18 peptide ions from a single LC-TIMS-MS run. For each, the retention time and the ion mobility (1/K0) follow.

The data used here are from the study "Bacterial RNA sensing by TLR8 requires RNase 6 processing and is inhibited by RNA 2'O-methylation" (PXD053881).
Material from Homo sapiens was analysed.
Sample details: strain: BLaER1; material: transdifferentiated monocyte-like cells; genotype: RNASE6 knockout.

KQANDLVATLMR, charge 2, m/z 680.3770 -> 1/K0 0.968, RT 52.3 min
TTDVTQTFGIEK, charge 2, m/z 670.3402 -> 1/K0 0.957, RT 45.2 min
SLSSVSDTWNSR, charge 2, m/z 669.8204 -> 1/K0 0.944, RT 37.6 min
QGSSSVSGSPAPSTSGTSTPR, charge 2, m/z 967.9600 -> 1/K0 1.104, RT 13.4 min
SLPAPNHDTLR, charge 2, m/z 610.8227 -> 1/K0 0.940, RT 17.7 min
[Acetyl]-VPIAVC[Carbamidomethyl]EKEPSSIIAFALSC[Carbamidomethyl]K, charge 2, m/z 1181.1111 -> 1/K0 1.362, RT 84.2 min
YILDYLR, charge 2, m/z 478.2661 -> 1/K0 0.852, RT 67.1 min
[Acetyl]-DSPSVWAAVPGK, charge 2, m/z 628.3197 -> 1/K0 0.928, RT 62.6 min
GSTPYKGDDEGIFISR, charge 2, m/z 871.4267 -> 1/K0 1.078, RT 41.1 min
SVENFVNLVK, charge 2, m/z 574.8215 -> 1/K0 0.896, RT 64.7 min
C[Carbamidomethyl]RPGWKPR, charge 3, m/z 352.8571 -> 1/K0 0.710, RT 4.4 min
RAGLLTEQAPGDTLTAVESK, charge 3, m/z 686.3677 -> 1/K0 0.877, RT 54.1 min
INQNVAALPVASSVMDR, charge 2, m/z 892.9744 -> 1/K0 1.087, RT 66.4 min
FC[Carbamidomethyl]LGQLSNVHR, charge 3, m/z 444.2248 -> 1/K0 0.754, RT 45.9 min
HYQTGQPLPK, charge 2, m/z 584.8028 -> 1/K0 0.904, RT 8.7 min
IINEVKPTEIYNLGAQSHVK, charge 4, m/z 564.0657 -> 1/K0 0.877, RT 52.9 min
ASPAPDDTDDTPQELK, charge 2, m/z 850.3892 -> 1/K0 1.039, RT 27.6 min
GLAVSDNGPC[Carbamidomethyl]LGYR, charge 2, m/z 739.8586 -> 1/K0 0.957, RT 47.7 min